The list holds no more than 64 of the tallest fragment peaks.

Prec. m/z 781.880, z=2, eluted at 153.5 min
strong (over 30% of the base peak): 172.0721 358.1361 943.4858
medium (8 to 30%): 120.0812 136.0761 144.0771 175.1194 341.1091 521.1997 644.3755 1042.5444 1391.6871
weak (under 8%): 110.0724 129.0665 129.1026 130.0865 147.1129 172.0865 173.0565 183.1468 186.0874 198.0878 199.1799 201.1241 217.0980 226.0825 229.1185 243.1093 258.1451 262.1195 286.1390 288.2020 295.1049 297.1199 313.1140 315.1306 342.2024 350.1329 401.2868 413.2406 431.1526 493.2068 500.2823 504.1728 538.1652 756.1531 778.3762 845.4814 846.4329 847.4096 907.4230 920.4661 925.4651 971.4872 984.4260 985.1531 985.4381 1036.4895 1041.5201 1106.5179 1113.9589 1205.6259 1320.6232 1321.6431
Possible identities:
- (+43.01)-QADYVPSDQDLLR | 99%
PTMs: carbamylation on the N-terminus | Formula: C66H103N19O25 | Theoretical neutral mass: 1561.7373 Da | Share of listed intensity explained: 79% | Cleavages seen: 10 of 12 | Measured neutral mass: 1561.745 Da
Peak labels: {"175.12": "y1", "288.20": "y2", "401.29": "y3", "644.38": "y5", "846.43": "y7", "943.49": "y8", "1042.54": "y9", "1205.63": "y10", "1391.69": "y12", "172.07": "b1", "243.11": "b2", "358.14": "b3", "521.20": "b4", "925.47": "y8-18", "226.08": "b2-17", "341.11": "b3-17", "504.17": "b4-17", "144.08": "a1", "493.21": "a4", "201.12": "int(DL-28)", "229.12": "int(DL)", "342.20": "int(DLL)", "350.13": "int(ADY)", "136.08": "immonium Y"}

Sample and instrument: Source organism: Homo sapiens. Recorded for this sample: strain: HEK293T; material: cells; method: Q Exactive, data-dependent MS/MS. The digest was prepared with trypsin. The method of fragmentation was HCD.